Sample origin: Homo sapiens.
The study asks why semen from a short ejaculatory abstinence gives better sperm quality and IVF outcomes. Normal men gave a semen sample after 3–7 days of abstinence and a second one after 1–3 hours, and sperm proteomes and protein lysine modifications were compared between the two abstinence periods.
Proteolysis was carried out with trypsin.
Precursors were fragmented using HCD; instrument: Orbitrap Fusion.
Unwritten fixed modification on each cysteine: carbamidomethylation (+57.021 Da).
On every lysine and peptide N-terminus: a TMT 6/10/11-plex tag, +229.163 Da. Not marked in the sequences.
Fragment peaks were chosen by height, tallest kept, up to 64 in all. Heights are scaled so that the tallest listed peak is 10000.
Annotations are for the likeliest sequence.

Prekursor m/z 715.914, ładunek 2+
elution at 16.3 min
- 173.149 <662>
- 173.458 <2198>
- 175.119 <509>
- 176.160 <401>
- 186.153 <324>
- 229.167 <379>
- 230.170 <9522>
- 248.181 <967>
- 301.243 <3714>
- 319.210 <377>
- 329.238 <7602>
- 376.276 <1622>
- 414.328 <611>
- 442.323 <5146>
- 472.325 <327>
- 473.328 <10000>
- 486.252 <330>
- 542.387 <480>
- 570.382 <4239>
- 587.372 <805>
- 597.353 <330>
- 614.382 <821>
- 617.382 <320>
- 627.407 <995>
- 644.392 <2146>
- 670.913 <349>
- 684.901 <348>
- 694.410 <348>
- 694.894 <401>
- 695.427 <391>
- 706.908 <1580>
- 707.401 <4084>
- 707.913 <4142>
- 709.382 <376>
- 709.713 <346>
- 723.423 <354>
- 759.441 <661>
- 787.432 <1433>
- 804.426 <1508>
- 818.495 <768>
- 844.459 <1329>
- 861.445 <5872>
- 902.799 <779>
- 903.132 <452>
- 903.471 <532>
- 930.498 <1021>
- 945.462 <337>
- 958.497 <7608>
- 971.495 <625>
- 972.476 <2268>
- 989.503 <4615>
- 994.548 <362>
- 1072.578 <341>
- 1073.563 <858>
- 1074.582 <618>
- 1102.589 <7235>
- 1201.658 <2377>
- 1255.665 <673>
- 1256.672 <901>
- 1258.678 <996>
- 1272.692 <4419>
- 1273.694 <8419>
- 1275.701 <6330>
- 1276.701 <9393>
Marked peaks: {"376.276": "y1", "473.328": "y2", "587.372": "y3", "644.392": "y4", "804.426": "y5", "861.445": "y6", "989.503": "y7", "1102.589": "y8", "329.238": "b1", "442.323": "b2", "570.382": "b3", "627.407": "b4", "787.432": "b5", "844.459": "b6", "958.497": "b7", "972.476": "y7-NH3", "301.243": "a1", "414.328": "a2", "542.387": "a3", "759.441": "a5", "930.498": "a7", "706.908": "parent-H2O^2", "707.401": "parent-NH3^2", "230.170": "whole tag"}
Rank 1: VIQGCGNPK (prob. 0.99)
Modified residues: only the fixed ones; Molecular formula: C56[13C]8H109N15[15N]2O17S; Calculated mass: 1429.8117 Da; Intensity explained: 61%; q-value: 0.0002; Protein match: Glypican-1 (GPC1, P35052); Protein's organism: Homo sapiens; Precursor neutral mass: 1429.813 Da; Order not fixed by the main ion series: none